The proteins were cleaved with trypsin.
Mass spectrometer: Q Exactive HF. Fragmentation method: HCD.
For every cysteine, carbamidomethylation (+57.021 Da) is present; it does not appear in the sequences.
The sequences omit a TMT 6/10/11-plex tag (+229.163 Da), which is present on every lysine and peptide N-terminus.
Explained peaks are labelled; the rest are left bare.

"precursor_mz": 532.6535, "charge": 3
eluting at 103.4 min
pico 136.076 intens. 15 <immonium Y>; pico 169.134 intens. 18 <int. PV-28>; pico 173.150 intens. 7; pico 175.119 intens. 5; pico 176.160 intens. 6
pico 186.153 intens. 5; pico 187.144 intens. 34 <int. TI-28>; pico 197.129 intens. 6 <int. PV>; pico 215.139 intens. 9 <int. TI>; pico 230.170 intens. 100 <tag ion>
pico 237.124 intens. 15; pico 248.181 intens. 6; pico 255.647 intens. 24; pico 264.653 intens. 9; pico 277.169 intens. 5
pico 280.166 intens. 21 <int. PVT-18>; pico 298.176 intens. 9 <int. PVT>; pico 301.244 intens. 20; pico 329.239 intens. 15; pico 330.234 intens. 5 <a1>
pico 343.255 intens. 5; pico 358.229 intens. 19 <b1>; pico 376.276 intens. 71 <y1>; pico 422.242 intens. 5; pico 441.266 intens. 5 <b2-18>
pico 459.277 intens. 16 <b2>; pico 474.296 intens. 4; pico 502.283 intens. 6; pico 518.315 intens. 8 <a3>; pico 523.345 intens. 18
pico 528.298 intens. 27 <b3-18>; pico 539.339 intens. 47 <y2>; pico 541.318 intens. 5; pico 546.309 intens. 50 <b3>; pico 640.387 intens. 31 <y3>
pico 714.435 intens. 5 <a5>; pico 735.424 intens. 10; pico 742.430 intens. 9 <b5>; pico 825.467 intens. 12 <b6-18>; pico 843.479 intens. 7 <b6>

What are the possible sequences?
1. QTSPVTITYK - 99%

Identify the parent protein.
Mitochondrial carrier protein (EHUX00137_LOCUS28050, A0A7S3SW60), residues 326 to 335; number of other genes with the same peptide: 1.

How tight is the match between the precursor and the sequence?
The error is +3.2 ppm relative to the theoretical m/z of 532.6518.